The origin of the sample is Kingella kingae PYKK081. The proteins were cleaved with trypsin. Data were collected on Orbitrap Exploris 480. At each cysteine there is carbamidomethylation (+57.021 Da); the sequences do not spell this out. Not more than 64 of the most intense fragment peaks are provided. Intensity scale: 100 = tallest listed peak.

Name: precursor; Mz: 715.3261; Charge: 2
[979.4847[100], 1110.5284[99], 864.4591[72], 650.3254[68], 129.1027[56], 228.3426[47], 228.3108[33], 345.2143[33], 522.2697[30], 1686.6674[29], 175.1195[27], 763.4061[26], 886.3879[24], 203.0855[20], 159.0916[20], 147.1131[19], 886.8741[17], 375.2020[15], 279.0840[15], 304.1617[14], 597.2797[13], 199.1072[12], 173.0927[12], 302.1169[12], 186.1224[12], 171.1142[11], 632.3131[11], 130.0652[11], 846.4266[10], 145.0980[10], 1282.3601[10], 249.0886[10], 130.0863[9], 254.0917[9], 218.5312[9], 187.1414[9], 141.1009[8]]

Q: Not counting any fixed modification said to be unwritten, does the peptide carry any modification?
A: Yes, it bears oxidation on M3.

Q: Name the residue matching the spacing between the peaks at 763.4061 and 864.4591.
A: gap=101.0530; residue=threonine (T); residue mass=101.0477

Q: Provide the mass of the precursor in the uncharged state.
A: Neutral mass: 1428.638 Da; formula: (m/z − 1.00728) × 2.

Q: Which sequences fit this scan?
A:
  ATM[Oxidation]MDTIQFAER 0.99

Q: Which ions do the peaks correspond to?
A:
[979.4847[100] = y8, 1110.5284[99] = y9, 864.4591[72] = y7, 650.3254[68] = y5, 129.1027[56] = none, 228.3426[47] = none, 228.3108[33] = none, 345.2143[33] = none, 522.2697[30] = y4, 1686.6674[29] = none, 175.1195[27] = y1, 763.4061[26] = y6, 886.3879[24] = none, 203.0855[20] = none, 159.0916[20] = none, 147.1131[19] = none, 886.8741[17] = none, 375.2020[15] = y3, 279.0840[15] = internal M[Oxidation]M, 304.1617[14] = y2, 597.2797[13] = none, 199.1072[12] = none, 173.0927[12] = b2, 302.1169[12] = b3-H2O, 186.1224[12] = none, 171.1142[11] = none, 632.3131[11] = y5-H2O, 130.0652[11] = none, 846.4266[10] = none, 145.0980[10] = a2, 1282.3601[10] = none, 249.0886[10] = internal TM[Oxidation], 130.0863[9] = none, 254.0917[9] = none, 218.5312[9] = none, 187.1414[9] = none, 141.1009[8] = none]

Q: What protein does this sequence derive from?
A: Pilin (pilE1_2, A0AAX2J4N2), residues 49 to 60.

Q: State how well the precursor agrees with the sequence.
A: Calculated m/z: 715.3261; error: -0.1 ppm.

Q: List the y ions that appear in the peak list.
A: y1, y2, y3, y4, y5, y6, y7, y8 and y9.

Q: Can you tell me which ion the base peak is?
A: At m/z 979.4847: y8, corresponding to the last 8 residues (DTIQFAER), charge 1+.